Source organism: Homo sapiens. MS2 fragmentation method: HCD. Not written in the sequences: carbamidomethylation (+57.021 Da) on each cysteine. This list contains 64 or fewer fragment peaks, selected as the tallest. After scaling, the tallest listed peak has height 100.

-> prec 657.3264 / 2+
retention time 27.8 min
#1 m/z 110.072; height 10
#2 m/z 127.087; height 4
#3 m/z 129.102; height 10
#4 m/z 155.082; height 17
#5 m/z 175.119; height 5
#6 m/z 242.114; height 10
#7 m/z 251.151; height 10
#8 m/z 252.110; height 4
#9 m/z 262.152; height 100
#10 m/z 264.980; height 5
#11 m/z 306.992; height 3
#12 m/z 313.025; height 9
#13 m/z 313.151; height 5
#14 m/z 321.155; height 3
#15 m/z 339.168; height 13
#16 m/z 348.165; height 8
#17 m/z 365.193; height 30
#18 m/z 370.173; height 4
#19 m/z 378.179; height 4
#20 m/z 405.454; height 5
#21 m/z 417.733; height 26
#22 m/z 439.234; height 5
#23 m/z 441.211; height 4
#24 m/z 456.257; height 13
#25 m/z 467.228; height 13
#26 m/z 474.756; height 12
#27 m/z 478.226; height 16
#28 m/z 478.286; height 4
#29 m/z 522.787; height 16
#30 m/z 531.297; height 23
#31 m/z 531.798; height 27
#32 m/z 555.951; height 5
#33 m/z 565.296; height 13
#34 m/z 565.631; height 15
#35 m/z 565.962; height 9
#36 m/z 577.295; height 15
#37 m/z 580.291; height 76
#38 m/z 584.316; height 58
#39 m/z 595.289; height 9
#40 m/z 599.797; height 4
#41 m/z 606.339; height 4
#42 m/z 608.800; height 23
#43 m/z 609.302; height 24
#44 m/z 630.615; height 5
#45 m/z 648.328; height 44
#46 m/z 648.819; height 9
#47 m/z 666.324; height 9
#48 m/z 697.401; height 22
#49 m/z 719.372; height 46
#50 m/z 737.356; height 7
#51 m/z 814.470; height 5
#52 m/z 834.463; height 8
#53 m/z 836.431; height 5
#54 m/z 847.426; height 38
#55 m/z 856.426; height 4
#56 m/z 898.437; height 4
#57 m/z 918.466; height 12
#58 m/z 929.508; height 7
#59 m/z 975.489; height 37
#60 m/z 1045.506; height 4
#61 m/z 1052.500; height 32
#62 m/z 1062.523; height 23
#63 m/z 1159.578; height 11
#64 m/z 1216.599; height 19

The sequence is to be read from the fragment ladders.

Converting the precursor at m/z 657.3264 (2+) to neutral mass gives 1312.638 Da.

In the y series, reading runs from the C-terminus and begins at water plus a proton (19.018):
y1 175.119: +156.101 = R
y2 262.152: +87.033 = S
y4 478.226: +216.074 = a gap consistent with D + T, or E + S
y5 577.295: +99.069 = V
y6 648.328: +71.033 = A
y7 719.372: +71.044 = A
y8 847.426: +128.054 = Q
y9 918.466: +71.040 = A
y10 975.489: +57.023 = G
y11 1062.523: +87.034 = S
y12 1159.578: +97.055 = P
y13 1216.599: +57.021 = G
From the last y ion up to MH+: 97.05 = P

b-ion ladder, read starting at the N-terminus, from a single proton (1.007):
b2 155.082: +154.075 = a gap consistent with G + P
b4 339.168: +184.086 = a gap consistent with P + S
b(n) 467.228: +128.060 = a gap consistent with Q, or A + G
b(n) 595.289: +128.061 = Q
b(n) 666.324: +71.035 = A
b(n) 737.356: +71.032 = A
b(n) 836.431: +99.075 = V
b(n) 1052.500: +216.069 = a gap consistent with D + T, or E + S
Step from the final b ion to the whole peptide (MH+ - H2O): 243.13 = a gap consistent with D + K, or R + S

These steps get as far as PGPSGAQAAV[gap 216.069]SR, leaving the gaps open.

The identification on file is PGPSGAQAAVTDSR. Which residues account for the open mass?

TD accounts for the 216.069 gap (calc. 216.075).
Total: 1312.637 Da calculated, 1312.638 Da from the precursor.

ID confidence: confident
Fragment ions: 127.09: a2; 155.08: b2; 175.12: y1; 242.11: int GPS; 262.15: y2; 313.15: int PSGA; 321.16: b4-H2O; 339.17: b4; 378.18: b5-H2O; 439.23: a6; 441.21: int PSGAQ; 467.23: b6; 478.23: y4; 577.30: y5; 580.29: y12(2+); 595.29: b7; 599.80: y13-H2O(2+); 608.80: y13(2+); 609.30: y13(2+) 13C; 648.33: y6; 648.82: parent-NH3(2+); 666.32: b8; 719.37: y7; 737.36: b9; 836.43: b10; 847.43: y8; 918.47: y9; 975.49: y10; 1045.51: y11-NH3; 1052.50: b12; 1062.52: y11; 1159.58: y12; 1216.60: y13